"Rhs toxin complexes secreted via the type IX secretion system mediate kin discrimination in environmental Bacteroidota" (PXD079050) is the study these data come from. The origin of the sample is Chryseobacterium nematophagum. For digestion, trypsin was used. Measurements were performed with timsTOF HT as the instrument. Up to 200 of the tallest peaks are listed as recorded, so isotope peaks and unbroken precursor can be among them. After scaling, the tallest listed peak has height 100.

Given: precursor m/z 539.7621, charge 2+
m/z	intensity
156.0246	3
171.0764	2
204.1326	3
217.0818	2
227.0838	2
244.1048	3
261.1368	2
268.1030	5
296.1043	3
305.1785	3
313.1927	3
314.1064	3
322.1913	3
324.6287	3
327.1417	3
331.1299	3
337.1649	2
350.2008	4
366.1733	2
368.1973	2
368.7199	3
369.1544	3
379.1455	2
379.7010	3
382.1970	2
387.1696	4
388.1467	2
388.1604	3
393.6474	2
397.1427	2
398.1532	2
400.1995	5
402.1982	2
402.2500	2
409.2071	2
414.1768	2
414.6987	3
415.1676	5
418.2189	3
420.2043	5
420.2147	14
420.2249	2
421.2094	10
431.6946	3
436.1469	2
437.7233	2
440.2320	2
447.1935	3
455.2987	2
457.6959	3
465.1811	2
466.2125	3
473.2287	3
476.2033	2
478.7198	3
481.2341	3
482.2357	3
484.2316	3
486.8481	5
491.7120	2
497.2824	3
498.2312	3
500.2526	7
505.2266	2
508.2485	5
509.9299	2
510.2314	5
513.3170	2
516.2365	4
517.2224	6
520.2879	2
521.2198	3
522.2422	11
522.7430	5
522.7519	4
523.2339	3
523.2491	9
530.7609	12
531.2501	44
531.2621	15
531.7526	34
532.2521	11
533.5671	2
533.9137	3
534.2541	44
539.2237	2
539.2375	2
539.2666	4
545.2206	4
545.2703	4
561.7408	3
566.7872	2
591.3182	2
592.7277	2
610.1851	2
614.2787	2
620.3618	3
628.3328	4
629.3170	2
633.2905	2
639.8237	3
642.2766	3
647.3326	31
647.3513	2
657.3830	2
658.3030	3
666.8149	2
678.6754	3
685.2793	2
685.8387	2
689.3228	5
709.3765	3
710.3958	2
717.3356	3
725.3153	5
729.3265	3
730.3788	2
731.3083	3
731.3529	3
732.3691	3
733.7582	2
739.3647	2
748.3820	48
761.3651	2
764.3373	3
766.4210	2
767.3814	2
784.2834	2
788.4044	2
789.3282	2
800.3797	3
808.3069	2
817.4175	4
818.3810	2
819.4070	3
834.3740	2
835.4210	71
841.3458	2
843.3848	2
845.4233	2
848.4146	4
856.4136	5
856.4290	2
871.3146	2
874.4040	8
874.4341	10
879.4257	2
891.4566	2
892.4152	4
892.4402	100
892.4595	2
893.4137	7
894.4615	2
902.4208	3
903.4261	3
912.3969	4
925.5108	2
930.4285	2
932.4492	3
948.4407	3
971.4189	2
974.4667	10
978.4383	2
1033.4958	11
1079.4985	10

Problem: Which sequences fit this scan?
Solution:
1. WGSTINTDGK | 0.99

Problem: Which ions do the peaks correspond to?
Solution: 204.1326 (y2), 217.0818 (int. TD), 244.1048 (b2), 388.1467 (int. NTDG), 402.1982 (y4-H2O), 409.2071 (y8-H2O++), 414.1768 (b4-H2O), 418.2189 (y8++), 420.2043 (y4), 437.7233 (y9-H2O++), 516.2365 (y5-H2O), 517.2224 (y5-NH3), 530.7609 (parent-H2O++), 531.2501 (parent-NH3++), 531.2621 (parent-H2O++ iso1), 531.7526 (parent-NH3++ iso1), 532.2521 (parent-NH3++ iso2), 534.2541 (y5), 545.2703 (b5), 629.3170 (y6-H2O), 642.2766 (b6-NH3), 647.3326 (y6), 730.3788 (y7-H2O), 731.3529 (y7-NH3), 748.3820 (y7), 817.4175 (y8-H2O), 818.3810 (y8-NH3), 835.4210 (y8), 874.4341 (y9-H2O), 892.4402 (y9)